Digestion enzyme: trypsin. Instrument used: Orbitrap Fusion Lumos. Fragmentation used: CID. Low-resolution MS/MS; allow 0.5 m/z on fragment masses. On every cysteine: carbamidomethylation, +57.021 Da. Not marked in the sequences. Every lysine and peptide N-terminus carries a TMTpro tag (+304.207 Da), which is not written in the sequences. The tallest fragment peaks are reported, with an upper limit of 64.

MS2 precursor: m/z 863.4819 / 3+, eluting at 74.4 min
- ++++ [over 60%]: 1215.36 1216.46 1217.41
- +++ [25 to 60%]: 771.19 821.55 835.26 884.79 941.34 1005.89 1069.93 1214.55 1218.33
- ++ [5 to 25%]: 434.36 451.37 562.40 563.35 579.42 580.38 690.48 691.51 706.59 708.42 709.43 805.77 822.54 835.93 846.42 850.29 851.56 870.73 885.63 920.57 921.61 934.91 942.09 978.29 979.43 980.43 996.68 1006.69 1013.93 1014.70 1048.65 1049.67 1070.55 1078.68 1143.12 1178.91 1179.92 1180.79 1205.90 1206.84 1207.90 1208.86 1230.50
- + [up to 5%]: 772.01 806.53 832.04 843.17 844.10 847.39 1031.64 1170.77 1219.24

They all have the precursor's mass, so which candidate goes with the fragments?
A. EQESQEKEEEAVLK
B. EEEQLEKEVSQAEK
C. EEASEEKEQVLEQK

Choice C (EEASEEKEQVLEQK).

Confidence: confident
Matched peaks:
835.26 b9^2
884.79 b10^2
1005.89 b12^2
941.34 b11^2
821.55 y4
1069.93 b13^2
771.19 b8^2
708.42 y3
822.54 y4+i
579.42 y2
451.37 y1
805.77 y8^2
706.59 b7^2
920.57 y5
979.43 b6
709.43 y3+i
563.35 b2
1013.93 y12^2
921.61 y5+i
562.40 y2-NH3
978.29 y11^2
850.29 b5
690.48 y3-H2O
1048.65 y6
980.43 b6+i
934.91 y10^2
580.38 y2+i
996.68 b12-H2O^2
1031.64 y6-NH3